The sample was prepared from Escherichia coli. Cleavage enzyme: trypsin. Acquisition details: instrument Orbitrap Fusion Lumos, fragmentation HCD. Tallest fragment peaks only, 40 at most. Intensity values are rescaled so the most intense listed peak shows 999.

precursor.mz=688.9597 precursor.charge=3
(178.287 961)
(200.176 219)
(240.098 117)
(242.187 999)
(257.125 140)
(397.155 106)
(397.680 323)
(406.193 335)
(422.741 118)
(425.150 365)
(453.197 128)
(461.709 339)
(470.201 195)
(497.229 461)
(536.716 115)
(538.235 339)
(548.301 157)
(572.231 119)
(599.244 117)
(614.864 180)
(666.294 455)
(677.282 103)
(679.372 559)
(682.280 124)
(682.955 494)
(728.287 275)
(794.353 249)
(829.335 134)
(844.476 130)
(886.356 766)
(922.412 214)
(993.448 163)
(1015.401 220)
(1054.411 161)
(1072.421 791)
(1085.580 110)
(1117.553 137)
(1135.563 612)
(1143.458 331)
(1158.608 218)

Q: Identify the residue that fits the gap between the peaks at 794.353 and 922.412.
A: Difference 128.059, in line with glutamine (Q) (residue mass 128.059).

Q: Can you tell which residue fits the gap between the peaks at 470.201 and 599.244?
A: That is a gap of 129.043, so it matches glutamate (E) (residue mass 129.043).

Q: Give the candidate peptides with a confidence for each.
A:
  M[Oxidation]NYLQQQAGEGTEEHQDA (prob. 0.99)

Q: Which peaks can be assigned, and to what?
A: 257.125 = internal-QQ, 397.155 = a3, 425.150 = b3, 470.201 = y4, 536.716 = y10++, 538.235 = b4, 572.231 = y11++, 599.244 = y5, 666.294 = b5, 682.955 = precursor-H2O+++, 728.287 = y6, 794.353 = b6, 829.335 = y7, 886.356 = y8, 922.412 = b7, 993.448 = b8, 1015.401 = y9, 1054.411 = y10-H2O, 1072.421 = y10, 1143.458 = y11